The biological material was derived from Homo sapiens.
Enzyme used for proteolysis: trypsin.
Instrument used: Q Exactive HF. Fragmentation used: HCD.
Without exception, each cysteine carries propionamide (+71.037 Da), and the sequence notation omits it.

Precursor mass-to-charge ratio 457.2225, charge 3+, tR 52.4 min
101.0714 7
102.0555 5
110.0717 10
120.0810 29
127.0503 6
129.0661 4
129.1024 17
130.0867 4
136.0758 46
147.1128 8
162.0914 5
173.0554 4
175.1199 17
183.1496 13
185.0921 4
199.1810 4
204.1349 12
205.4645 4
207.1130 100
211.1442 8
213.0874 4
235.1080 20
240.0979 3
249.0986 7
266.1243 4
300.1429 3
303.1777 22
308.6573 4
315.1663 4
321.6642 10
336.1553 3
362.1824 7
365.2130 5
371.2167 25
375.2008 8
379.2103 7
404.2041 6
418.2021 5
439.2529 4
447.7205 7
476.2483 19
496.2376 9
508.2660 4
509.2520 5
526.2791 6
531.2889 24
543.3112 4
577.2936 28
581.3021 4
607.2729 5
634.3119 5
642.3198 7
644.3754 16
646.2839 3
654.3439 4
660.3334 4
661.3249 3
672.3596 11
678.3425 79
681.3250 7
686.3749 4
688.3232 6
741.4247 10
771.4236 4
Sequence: QHLFYGQYEGK 0.99
Elemental formula: C64H88N16O18; Calculated monoisotopic mass: 1368.6463 Da; Share of listed intensity explained: 28%; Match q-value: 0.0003; From protein: Importin-9 (IPO9, Q96P70); Stretches of unproven order: Q1-H2, G6-Q7, Y8-E9
Assigned peaks:
a1: 101.0714
E immonium: 102.0555
H immonium: 110.0717
F immonium: 120.0810
y1-H2O: 129.1024
y1-NH3: 130.0867
Y immonium: 136.0758
y1: 147.1128
y2: 204.1349
b2-NH3: 249.0986
b2: 266.1243
y3-H2O: 315.1663
b3-NH3: 362.1824
b3: 379.2103
y4: 496.2376
b4-H2O: 508.2660
b4-NH3: 509.2520
b4: 526.2791
y5-NH3: 607.2729
y6: 681.3250